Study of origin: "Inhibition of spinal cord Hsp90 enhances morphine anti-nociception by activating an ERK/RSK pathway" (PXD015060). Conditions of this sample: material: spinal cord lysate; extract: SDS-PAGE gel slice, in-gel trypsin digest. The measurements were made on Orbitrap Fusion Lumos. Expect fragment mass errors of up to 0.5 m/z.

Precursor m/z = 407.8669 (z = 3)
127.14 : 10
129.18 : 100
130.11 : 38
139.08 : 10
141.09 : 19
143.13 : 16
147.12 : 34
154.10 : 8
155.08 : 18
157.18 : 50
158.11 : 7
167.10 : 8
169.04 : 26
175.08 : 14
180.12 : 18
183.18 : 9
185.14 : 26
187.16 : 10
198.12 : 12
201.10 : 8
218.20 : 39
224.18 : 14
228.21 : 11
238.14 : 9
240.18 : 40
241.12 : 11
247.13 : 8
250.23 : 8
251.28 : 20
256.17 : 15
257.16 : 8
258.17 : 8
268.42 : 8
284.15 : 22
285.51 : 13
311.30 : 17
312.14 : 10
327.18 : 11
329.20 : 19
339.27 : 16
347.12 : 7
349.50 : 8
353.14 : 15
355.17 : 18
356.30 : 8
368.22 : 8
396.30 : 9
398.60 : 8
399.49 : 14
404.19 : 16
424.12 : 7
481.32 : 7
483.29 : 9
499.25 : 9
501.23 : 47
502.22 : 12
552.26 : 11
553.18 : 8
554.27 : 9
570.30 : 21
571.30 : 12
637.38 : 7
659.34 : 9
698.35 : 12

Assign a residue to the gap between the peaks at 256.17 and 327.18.
The match is alanine (A): gap 71.01, residue mass 71.04.

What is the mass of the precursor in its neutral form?
The expression (m/z − 1.00728) × 3 evaluates to 1220.579 Da.

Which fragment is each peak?
ion	m/z
y1 +K	147.12
y2 +A	218.20
y3 +E	347.12
y4 +G	404.19
y5 +P	501.23
y5^2	251.28
b2 +SP	185.14
b3 +A	256.17
b4 +A	327.18
b6 +VK	554.27
y1-H2O	129.18
y2-NH3	201.10
y3-H2O	329.20
y5-H2O	483.29
y6-H3PO4	570.30
b2-H2O	167.10
b3-H2O	238.14
a2	157.18
y5 iso1	502.22

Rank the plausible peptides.
SPAAVKS(ph)PGEAK
Confidence: 0.99

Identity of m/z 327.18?
m/z 327.18 represents b4, namely the first 4 residues (SPAA), charge 1+.

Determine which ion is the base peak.
At m/z 129.18: y1-H2O, corresponding to the last residue (K), charge 1+ after loss of water.

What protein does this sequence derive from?
Neurofilament heavy polypeptide (Nefh, P19246), residues 733 to 744.

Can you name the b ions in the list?
b2, b3, b4 and b6.